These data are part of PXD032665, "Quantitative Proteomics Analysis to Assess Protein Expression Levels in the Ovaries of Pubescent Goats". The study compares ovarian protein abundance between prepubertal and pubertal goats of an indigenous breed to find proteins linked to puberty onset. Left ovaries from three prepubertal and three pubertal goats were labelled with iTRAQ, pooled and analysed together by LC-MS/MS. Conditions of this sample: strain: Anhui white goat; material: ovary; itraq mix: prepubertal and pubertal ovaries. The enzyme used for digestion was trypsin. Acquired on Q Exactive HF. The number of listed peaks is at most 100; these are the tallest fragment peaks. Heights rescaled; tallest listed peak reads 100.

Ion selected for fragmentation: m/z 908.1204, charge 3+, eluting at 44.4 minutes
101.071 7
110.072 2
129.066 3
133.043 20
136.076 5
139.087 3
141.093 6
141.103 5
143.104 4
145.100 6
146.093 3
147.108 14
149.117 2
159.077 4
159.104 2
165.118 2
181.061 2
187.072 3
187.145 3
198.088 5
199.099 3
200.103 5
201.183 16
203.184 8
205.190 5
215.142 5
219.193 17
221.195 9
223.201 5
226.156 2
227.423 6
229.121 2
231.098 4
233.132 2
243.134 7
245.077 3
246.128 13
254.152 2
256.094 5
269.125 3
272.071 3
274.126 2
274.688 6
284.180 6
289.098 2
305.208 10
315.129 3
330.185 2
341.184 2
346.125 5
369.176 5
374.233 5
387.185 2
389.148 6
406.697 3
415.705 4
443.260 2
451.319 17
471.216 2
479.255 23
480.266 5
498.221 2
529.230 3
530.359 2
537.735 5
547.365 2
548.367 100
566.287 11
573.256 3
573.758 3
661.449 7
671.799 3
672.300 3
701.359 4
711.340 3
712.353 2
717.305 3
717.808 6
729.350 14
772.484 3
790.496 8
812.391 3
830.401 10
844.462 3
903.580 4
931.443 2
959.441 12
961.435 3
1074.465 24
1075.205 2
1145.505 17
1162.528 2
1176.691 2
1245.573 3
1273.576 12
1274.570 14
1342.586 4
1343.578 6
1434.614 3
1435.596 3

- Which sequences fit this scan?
    [iTRAQ8plex]-C[Propionamide]SYTEDAQC[Carbamidomethyl]IDGTIEIPK[iTRAQ8plex]: 90%

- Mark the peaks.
  y2+ (548.367) | b6+ (1074.465) | b1+ (479.255) | Imm-C(cam) (133.043) | y1+ (451.319) | b7+ (1145.505) | b8+ isotope (1274.570) | b3+ (729.350) | b8+ (1273.576) | b5+ (959.441) | b2+ (566.287) | b4+ (830.401) | y4+ (790.496) | internal IE (243.134) | y3+ (661.449) | Imm-Q (101.071) | y2++ (274.688) | internal C[Carbamidomethyl]ID (389.148) | internal TED (346.125) | internal AQ (200.103) | Imm-Y (136.076) | y5+ (903.580) | internal GT (159.077) | internal TE (231.098) | a3+ (701.359) | b4-H2O+ (812.391) | internal DAQ (315.129) | internal DA (187.072) | internal ED (245.077) | y4-H2O+ (772.484) | b3-H2O+ (711.340) | a8+ (1245.573) | internal QC[Carbamidomethyl] (289.098) | a5+ (931.443) | y2-H2O+ (530.359) | y8+ (1176.691) | internal IDGT (387.185)

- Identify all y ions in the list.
  y1, y2, y3, y4, y5 and y8.

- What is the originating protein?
  Beta-2-glycoprotein 1 (APOH, A0A452FXZ3), residues 317 to 334.